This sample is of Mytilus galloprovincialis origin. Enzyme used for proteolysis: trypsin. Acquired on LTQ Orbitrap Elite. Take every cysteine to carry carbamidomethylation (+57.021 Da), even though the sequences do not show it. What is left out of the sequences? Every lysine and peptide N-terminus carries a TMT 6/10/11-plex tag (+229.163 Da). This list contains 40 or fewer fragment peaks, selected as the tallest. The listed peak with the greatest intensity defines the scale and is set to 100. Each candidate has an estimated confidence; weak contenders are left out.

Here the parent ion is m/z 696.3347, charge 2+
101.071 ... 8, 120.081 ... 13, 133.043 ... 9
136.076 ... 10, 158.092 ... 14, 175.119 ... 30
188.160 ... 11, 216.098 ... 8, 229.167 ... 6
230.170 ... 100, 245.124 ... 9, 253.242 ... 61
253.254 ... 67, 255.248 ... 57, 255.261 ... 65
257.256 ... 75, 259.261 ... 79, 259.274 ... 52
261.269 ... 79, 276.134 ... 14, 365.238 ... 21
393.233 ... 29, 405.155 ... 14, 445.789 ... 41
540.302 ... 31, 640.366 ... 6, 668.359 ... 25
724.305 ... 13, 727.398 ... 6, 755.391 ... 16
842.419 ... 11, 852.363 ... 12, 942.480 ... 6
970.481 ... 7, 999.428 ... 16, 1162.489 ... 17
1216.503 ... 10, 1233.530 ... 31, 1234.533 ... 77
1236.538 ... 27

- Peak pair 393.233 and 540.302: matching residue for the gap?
  The distance between the peaks is 147.069, which fits the residue mass of phenylalanine (F), 147.068.

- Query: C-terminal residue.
  Arginine (R).

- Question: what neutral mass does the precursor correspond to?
  Neutral mass = 2 × (m/z − 1.00728) = 1390.655 Da.

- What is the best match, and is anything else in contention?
  YFQSSQCSR [0.99]

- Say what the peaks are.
  175.119 y1+, 724.305 y6+, 852.363 y7+, 999.428 y8+, 393.233 b1+, 540.302 b2+, 668.359 b3+, 755.391 b4+, 842.419 b5+, 970.481 b6+, 158.092 y1-NH3+, 245.124 y2-NH3+, 405.155 y3-NH3+, 365.238 a1+, 640.366 a3+, 727.398 a4+, 101.071 Imm-Q, 120.081 Imm-F, 133.043 Imm-C(cam), 136.076 Imm-Y, 230.170 tag ion

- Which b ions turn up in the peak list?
  b1, b2, b3, b4, b5 and b6.

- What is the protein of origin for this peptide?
  SAP domain-containing protein (MGAL_10B004716, A0A8B6E8K0), residues 4855 to 4863 (not unique: other genes encoding it, 1).